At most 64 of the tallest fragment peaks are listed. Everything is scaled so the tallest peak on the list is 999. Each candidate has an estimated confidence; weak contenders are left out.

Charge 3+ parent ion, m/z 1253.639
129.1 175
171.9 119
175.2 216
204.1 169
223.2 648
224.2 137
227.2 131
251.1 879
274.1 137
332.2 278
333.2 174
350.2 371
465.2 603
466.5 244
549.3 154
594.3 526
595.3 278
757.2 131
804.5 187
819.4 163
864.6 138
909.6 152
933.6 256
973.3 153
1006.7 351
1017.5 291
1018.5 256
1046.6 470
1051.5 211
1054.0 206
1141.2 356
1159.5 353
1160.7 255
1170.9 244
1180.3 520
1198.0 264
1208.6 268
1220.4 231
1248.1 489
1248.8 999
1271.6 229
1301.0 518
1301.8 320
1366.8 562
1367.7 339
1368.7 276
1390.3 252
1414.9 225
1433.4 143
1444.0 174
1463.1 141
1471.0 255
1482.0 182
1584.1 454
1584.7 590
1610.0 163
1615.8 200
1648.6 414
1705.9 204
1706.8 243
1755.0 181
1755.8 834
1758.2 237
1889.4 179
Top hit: HLVDEPQNLIKQNCDQFEKLGEYGFQNALIVR, 0.90
Formula: C167H260N46O51S; Calculated mass: 3757.8886 Da; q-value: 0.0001; From protein: Albumin (ALB, P02769); Taxon: Bos taurus; Neutral mass: 3757.895 Da
Annotation: 175.2 -> y1, 223.2 -> a2, 251.1 -> b2, 274.1 -> y2, 332.2 -> b3-H2O, 350.2 -> b3, 465.2 -> b4, 594.3 -> b5, 804.5 -> y14++, 819.4 -> b7, 933.6 -> y16-H2O++ or b8, 1006.7 -> y17++, 1017.5 -> y9, 1046.6 -> b9, 1159.5 -> b10, 1301.0 -> y22++, 1366.8 -> y12, 1367.7 -> y12 iso1, 1471.0 -> y25++, 1615.8 -> b14-NH3, 1755.0 -> y30++

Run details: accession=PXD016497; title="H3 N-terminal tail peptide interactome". Organism: Xenopus laevis. Experimental condition: material: egg extract; extract: biotinylated H3.3 N-terminal tail peptide pull-down, streptavidin beads. Digestion was done with trypsin. Spectra from Orbitrap Fusion, fragmentation method HCD. MS2 resolution: low (0.5 m/z tolerance).